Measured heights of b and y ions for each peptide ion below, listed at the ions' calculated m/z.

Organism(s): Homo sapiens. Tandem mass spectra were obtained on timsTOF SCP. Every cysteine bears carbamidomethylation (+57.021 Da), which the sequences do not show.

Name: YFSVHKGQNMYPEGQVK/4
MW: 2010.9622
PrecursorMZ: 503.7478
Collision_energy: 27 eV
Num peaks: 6
329.182 234 y6++
497.239 160 b4
560.304 143 y5
634.298 171 b5
657.357 999 y6
924.957 16 y16++

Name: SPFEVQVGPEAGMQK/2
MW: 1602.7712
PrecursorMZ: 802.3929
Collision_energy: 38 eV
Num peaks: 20
275.171 206 y2
332.160 664 b3
406.212 169 y3
461.203 999 b4
463.233 233 y4
534.270 328 y5
560.271 871 b5
663.313 570 y6
688.330 712 b6
760.366 337 y7
787.398 173 b7
817.387 895 y8
844.420 183 b8
916.456 242 y9
1044.514 382 y10
1070.515 225 b10
1141.552 85 b11
1143.583 259 y11
1272.625 237 y12
1419.694 100 y13

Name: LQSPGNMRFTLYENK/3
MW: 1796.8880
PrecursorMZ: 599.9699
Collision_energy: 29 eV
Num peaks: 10
242.150 783 b2
329.182 999 b3
390.198 288 y3
553.262 474 y4
658.327 633 y10++
666.346 496 y5
686.838 913 y11++
735.364 647 y12++
778.880 985 y13++
842.909 747 y14++

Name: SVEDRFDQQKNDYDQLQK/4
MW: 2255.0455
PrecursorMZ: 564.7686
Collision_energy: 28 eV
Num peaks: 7
275.171 955 y2
388.255 615 y3
425.190 999 b7++
516.314 702 y4
631.341 538 y5
731.831 878 b12++
794.404 999 y6

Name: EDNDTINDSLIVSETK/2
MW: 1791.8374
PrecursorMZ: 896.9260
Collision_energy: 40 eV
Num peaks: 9
377.203 715 y3
464.235 517 y4
474.147 603 b4
563.304 792 y5
676.388 999 y6
688.278 672 b6
802.321 947 b7
991.531 413 y9
1105.573 801 y10

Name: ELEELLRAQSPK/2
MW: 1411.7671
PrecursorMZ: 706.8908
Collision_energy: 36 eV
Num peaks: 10
243.134 476 b2
244.166 555 y2
372.177 743 b3
501.219 419 b4
614.303 371 b5
799.478 999 y7
912.562 267 y8
1041.605 601 y9
1169.616 214 b10
1170.648 784 y10

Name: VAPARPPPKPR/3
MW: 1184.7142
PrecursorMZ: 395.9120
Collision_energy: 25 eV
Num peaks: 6
339.203 397 b4
459.785 999 y8++
497.319 519 y4
508.312 831 y9++
543.830 984 y10++
594.372 496 y5

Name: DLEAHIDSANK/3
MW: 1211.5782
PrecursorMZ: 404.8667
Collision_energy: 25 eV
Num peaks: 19
261.156 126 y2
283.632 139 b5++
324.172 253 y6++
332.193 118 y3
358.161 67 b3
392.701 999 y7++
419.225 249 y4
428.220 189 y8++
429.198 121 b4
476.722 184 b9++
492.741 647 y9++
534.252 519 y5
549.283 162 y10++
566.257 226 b5
647.336 390 y6
679.341 63 b6
784.395 156 y7
794.368 97 b7
855.432 175 y8

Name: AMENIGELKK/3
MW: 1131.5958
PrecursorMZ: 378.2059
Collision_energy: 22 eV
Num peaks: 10
344.224 551 y6++
388.292 605 y3
401.245 878 y7++
446.170 200 b4
465.766 751 y8++
517.334 708 y4
531.287 618 y9++
574.356 999 y5
687.440 605 y6
801.483 478 y7

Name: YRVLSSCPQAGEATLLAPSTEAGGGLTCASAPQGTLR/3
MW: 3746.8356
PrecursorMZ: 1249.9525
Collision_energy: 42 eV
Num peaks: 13
574.331 552 y5
671.383 978 y6
742.421 573 y7
873.926 803 y18++
900.490 328 y9
909.464 789 b17++
1001.487 622 y21++
1052.031 664 b20++
1058.029 559 y22++
1161.568 224 y11
1237.603 999 b25++
1445.717 307 y15
1651.793 63 b33++

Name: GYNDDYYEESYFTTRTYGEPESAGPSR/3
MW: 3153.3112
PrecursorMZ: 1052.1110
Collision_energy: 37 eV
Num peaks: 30
335.135 870 b3
359.204 920 y3
416.225 618 y4
450.162 611 b4
487.262 927 y5
565.189 690 b5
574.294 460 y6
703.337 661 y7
703.837 970 y13++
728.252 417 b6
754.360 769 y14++
800.390 855 y8
804.884 762 y15++
878.418 431 y16++
891.316 259 b7
929.432 819 y9
952.884 755 b15++
959.950 381 y17++
986.454 467 y10
1003.408 726 b16++
1003.466 395 y18++
1020.358 309 b8
1067.987 999 y19++
1084.940 187 b17++
1132.509 374 y20++
1149.401 582 b9
1149.517 604 y11
1214.040 560 y21++
1295.572 424 y22++
1410.599 467 y24++

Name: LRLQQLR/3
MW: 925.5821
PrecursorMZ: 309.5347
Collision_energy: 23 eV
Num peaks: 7
270.192 883 b2
288.203 549 y2
383.277 352 b3
407.256 976 y6++
416.262 999 y3
511.335 560 b4
544.320 456 y4

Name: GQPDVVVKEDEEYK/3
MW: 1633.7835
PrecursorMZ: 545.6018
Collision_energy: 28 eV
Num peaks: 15
310.176 214 y2
412.237 272 b8++
439.219 301 y3
470.717 280 y7++
520.251 160 y8++
568.261 335 y4
569.785 403 y9++
619.319 333 y10++
676.833 311 y11++
683.288 97 y5
725.359 999 y12++
812.331 301 y6
940.426 136 y7
1039.494 182 y8
1138.563 107 y9